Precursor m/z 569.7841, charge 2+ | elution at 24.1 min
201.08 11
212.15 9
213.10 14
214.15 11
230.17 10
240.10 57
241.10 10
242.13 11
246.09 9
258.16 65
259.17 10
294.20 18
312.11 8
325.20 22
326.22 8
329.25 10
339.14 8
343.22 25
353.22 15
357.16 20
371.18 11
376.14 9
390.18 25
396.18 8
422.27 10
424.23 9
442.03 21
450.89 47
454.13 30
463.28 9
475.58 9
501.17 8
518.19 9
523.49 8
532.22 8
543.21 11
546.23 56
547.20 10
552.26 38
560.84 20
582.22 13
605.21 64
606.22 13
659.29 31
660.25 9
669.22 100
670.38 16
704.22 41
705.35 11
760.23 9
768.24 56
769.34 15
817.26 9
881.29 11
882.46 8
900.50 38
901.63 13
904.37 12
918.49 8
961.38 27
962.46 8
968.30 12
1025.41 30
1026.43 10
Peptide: IGSLVSQC(cam)M(ox)K [0.99]
Mods: carbamidomethylation on C8 and oxidation on M9
Elemental formula: C46H83N13O16S2
Calculated mass: 1137.5522 Da
Mass error: +1.3 ppm
Intensity explained: 41%
Source protein: D-3-phosphoglycerate dehydrogenase (serA, P35136)
Measured neutral mass: 1137.554 Da
Stretches of unproven order: M9-K10
Peaks accounted for: y2 = 294.20, y3 = 454.13, y4 = 582.22, y5 = 669.22, y6 = 768.24, y7 = 881.29, y8 = 968.30, y9 = 1025.41, b3 = 258.16, b4 = 371.18, b3-H2O = 240.10, b4-H2O = 353.22, a3 = 230.17, a4 = 343.22, p-H2O++ = 560.84, y5 isotope = 670.38, y6 isotope = 769.34, y7 isotope = 882.46, y9 isotope = 1026.43

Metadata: The sample under study is from Bacillus subtilis subsp. subtilis NCIB 3610 = ATCC 6051 = DSM 10. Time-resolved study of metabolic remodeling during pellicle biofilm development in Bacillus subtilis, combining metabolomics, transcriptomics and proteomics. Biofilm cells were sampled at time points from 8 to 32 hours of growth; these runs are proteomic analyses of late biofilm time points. Sample details: strain: NCIB 3610; material: pellicle biofilm cells; time: 32 h. The digestion used trypsin. The fragmentation method was HCD. Expect fragment mass errors of up to 0.5 m/z.